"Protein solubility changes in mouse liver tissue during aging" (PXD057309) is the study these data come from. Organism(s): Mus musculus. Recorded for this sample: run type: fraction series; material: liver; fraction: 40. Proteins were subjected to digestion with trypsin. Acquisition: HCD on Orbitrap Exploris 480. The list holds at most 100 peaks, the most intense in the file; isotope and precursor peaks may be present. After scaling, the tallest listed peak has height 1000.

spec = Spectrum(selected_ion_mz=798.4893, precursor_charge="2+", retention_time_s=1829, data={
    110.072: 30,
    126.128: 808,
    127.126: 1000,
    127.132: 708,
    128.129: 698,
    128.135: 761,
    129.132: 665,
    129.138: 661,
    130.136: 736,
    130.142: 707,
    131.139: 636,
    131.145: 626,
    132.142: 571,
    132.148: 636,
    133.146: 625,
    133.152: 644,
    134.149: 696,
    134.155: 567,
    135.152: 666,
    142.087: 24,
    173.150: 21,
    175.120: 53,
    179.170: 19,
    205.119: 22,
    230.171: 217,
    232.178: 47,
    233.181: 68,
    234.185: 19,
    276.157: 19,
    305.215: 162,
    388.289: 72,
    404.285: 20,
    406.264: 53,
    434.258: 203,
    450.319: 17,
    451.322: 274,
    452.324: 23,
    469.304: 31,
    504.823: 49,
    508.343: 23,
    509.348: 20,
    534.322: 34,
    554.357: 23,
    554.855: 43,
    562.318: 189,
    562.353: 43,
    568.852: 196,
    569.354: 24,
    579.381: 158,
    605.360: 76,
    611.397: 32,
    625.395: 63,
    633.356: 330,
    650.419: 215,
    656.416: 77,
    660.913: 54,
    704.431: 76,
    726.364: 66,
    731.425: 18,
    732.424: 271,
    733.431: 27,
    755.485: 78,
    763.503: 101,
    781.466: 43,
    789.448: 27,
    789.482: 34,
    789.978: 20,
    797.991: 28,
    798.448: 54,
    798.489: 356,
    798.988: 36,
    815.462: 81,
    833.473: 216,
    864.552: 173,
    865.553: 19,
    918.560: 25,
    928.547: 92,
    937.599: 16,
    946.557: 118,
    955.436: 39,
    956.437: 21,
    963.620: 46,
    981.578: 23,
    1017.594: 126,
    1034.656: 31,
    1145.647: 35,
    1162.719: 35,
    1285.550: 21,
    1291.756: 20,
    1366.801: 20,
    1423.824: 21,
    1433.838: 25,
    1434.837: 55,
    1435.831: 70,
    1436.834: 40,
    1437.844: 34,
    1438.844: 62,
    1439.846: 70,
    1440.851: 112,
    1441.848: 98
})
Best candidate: [TMTpro]-EQAVTLAQK[TMTpro]
Assignment confidence: high
Could also be: none in contention
Elemental formula: C58[13C]14H124N14[15N]4O21
Share of listed intensity explained: 87%
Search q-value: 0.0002
Source protein: Succinate--CoA ligase [ADP-forming] subunit beta, mitochondrial (Sucla2, Q9Z2I9)
Position in protein: 217-225
Taxon: Mus musculus
Fragment assignments: 126.128 -> reporter ion; 127.126 -> reporter ion; 127.132 -> reporter ion; 128.129 -> reporter ion; 128.135 -> reporter ion; 129.132 -> reporter ion; 129.138 -> reporter ion; 130.136 -> reporter ion; 130.142 -> reporter ion; 131.139 -> reporter ion; 131.145 -> reporter ion; 132.142 -> reporter ion; 132.148 -> reporter ion; 133.146 -> reporter ion; 133.152 -> reporter ion; 134.149 -> reporter ion; 134.155 -> reporter ion; 135.152 -> reporter ion; 305.215 -> intact tag; 406.264 -> a1; 434.258 -> b1; 451.322 -> y1; 452.324 -> y1 13C; 534.322 -> a2; 562.318 -> b2; 562.353 -> y2-NH3; 579.381 -> y2; 605.360 -> a3; 633.356 -> b3; 650.419 -> y3; 704.431 -> a4; 732.424 -> b4; 733.431 -> b4 13C; 763.503 -> y4; 789.482 -> precursor-H2O(2+); 789.978 -> precursor-H2O(2+) 13C; 798.489 -> precursor(2+); 798.988 -> precursor(2+) 13C; 815.462 -> b5-H2O; 833.473 -> b5; 864.552 -> y5; 865.553 -> y5 13C; 918.560 -> a6; 928.547 -> b6-H2O; 946.557 -> b6; 963.620 -> y6; 1017.594 -> b7; 1034.656 -> y7; 1145.647 -> b8; 1162.719 -> y8